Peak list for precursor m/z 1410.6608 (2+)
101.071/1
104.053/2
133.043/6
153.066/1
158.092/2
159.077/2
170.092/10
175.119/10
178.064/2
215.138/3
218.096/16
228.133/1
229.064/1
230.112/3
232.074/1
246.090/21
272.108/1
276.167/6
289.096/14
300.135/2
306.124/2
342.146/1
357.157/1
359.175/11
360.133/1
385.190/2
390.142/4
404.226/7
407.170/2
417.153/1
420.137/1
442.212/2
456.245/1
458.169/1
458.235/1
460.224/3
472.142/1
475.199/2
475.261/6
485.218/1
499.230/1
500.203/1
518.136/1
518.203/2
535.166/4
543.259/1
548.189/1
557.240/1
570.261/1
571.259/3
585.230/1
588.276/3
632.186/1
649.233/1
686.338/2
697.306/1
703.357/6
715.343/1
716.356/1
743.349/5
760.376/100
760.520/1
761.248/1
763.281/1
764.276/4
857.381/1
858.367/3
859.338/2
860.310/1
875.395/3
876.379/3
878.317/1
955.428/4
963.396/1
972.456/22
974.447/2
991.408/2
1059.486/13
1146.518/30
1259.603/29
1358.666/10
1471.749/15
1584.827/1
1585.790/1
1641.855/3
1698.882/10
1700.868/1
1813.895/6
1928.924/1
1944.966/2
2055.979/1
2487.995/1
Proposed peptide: NMITGAC(+57.02)QMDGGILVISSPDGPMAQTR
Confidence: very strong, 99%
Runners-up: n/a
Modifications: carbamidomethylation on C7 | Precursor mass error: -0.1 ppm | Explained intensity: 87% | Neutral mass: 2819.307 Da | Order taken from the database: N1-M2, G5-A6, C7-Q8, P22-M23
Fragment annotation: y1 +R = 175.119, y2 +T = 276.167, y3 +Q = 404.226, y4 +A = 475.261, y6 +PM = 703.357, y7 +G = 760.376, y8 +D = 875.395, y9 +P = 972.456, y10 +S = 1059.486, y11 +S = 1146.518, y12 +I = 1259.603, y13 +V = 1358.666, y14 +L = 1471.749, y15 +I = 1584.827, y16 +G = 1641.855, y17 +G = 1698.882, y18 +D = 1813.895, y19 +M = 1944.966, b2 +NM = 246.090, b3 +I = 359.175, b4 +T = 460.224, b6 +GA = 588.276, b8 +C(+57.02)Q = 876.379, y1-NH3 = 158.092, y4-NH3 = 458.235, y6-NH3 = 686.338, y7-NH3 = 743.349, y8-H2O = 857.381, y9-NH3 = 955.428, y20-NH3 = 2055.979, b2-NH3 = 229.064, b3-NH3 = 342.146, b4-H2O = 442.212, b5-H2O = 499.230, b6-H2O = 570.261, b6-NH3 = 571.259, b8-H2O = 858.367, b8-NH3 = 859.338, b19-NH3 = 1928.924, a2 = 218.096, internal TG = 159.077, internal IT = 215.138, internal GGI = 228.133, internal QT = 230.112, internal AC(+57.02) = 232.074, internal C(+57.02)Q = 289.096, internal PMA = 300.135, internal GPMA = 357.157, internal AC(+57.02)Q = 360.133, internal TGAC(+57.02) = 390.142, internal GAC(+57.02)Q = 417.153, internal C(+57.02)QM = 420.137, internal C(+57.02)QMD = 535.166, imm Q = 101.071, imm M = 104.053, imm C(cam) = 133.043

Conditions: Sample source (organism): Prorocentrum donghaiense. Trizol protein extraction, reduction/alkylation, trypsin digestion, C18 desalting, iTRAQ 8-plex labelling, high-pH reversed-phase fractionation, nano-LC-MS/MS on a Q Exactive. Sample conditions: material: cells; medium: K medium in filtered seawater (30 psu); itraq mix: 19, 22, 25 and 28 °C, two biological replicates each. Digest: trypsin. Instrument = Q Exactive; fragmentation = HCD.